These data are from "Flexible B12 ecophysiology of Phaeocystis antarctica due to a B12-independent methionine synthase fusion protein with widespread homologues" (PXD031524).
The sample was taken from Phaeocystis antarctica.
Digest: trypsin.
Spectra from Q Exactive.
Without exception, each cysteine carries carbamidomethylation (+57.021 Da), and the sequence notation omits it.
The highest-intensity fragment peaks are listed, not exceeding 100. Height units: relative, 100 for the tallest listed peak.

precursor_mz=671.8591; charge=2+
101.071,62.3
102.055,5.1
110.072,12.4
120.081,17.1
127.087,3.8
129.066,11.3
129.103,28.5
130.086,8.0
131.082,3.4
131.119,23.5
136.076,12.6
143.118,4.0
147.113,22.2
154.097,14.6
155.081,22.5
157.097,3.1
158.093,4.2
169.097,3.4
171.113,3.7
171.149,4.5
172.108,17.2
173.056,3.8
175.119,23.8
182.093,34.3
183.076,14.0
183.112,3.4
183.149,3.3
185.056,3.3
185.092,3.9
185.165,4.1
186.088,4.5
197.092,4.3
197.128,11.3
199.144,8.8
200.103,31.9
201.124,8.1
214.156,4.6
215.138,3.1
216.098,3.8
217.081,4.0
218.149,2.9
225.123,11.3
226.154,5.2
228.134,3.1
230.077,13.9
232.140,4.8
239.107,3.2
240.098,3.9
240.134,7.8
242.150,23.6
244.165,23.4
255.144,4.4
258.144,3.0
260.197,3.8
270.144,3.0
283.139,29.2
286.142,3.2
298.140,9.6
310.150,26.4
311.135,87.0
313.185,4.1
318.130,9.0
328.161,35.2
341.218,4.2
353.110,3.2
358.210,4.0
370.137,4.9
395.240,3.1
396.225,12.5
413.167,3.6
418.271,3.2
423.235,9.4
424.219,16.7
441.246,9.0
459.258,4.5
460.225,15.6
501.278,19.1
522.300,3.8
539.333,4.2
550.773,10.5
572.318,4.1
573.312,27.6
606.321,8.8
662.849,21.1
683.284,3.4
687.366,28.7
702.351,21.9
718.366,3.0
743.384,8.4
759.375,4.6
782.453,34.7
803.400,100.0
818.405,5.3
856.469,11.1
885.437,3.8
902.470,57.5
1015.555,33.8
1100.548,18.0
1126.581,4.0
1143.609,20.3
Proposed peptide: QAQLVTEINNGR (99%)
Modified residues: none
Elemental formula: C55H95N19O20
Monoisotopic mass: 1341.7001 Da
Mass error: +2.7 ppm
Explained intensity: 55%
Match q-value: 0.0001
From protein: Chloroplast light harvesting protein (PANT1444_LOCUS19398, A0A7S0I1R4)
Protein positions: 191-202
Annotated peaks: {"175.119": "y1", "232.140": "y2", "460.225": "y4", "573.312": "y5", "702.351": "y6", "803.400": "y7", "902.470": "y8", "1015.555": "y9", "1143.609": "y10", "200.103": "b2", "328.161": "b3", "441.246": "b4", "158.093": "y1-NH3", "885.437": "y8-NH3", "1126.581": "y10-NH3", "182.093": "b2-H2O", "183.076": "b2-NH3", "310.150": "b3-H2O", "311.135": "b3-NH3", "423.235": "b4-H2O", "424.219": "b4-NH3", "522.300": "b5-H2O", "101.071": "a1", "172.108": "a2", "662.849": "precursor-H2O^2", "183.112": "internal VT-H2O", "201.124": "internal VT", "214.156": "internal QL-CO", "228.134": "internal IN", "242.150": "internal QL", "313.185": "internal AQL", "341.218": "internal QLV", "102.055": "immonium E"}